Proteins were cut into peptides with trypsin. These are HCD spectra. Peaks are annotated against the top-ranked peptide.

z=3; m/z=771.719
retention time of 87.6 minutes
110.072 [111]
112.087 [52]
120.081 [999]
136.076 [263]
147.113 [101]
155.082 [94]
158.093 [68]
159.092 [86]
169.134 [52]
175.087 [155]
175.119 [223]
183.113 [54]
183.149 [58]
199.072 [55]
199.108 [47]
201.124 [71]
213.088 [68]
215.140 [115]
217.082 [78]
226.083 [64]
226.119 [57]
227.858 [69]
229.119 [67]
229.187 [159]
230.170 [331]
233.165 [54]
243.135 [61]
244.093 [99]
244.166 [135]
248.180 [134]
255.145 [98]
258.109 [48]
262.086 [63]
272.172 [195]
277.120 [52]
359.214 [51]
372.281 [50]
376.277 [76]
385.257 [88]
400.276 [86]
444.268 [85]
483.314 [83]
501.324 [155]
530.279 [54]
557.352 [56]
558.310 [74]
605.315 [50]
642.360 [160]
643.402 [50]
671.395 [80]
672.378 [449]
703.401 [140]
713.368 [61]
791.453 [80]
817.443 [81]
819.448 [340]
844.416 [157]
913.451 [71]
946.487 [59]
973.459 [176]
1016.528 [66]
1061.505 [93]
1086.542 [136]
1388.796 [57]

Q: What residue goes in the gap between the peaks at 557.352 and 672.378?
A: Here the gap is 115.026, a match for aspartate (D) with its residue mass of 115.027.

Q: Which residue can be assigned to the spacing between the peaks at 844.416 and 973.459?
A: Observed 129.043, residue mass 129.043, matched to glutamate (E).

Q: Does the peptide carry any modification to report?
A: Reportable modification: yes; a TMT 6/10/11-plex tag on the N-terminus and oxidation on M6.

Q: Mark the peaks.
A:
175.12,y1 +R
272.17,y2 +P
385.26,y3 +L
642.36,y5 +QE
844.42,y7 +SD
973.46,y8 +E
1086.54,y9 +L
444.27,b2 +[TMT6plex]-VD
557.35,b3 +L
672.38,b4 +D
819.45,b5 +F
158.09,y1-NH3
255.15,y2-NH3
1016.53,b7-CH4SO
791.45,a5
199.07,int ES-H2O
201.12,int DL-CO
215.14,int LE-CO
217.08,int ES
229.12,int DL
243.14,int LE
244.09,int DQ
258.11,int QE
262.09,int M[Oxidation]N
112.09,imm. R-NH3
120.08,imm. F
230.17,intact tag

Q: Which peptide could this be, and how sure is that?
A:
* [TMT6plex]-VDLDFM[Oxidation]NFLESDQELPR | 0.90

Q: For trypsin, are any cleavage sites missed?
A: Missed sites: 0.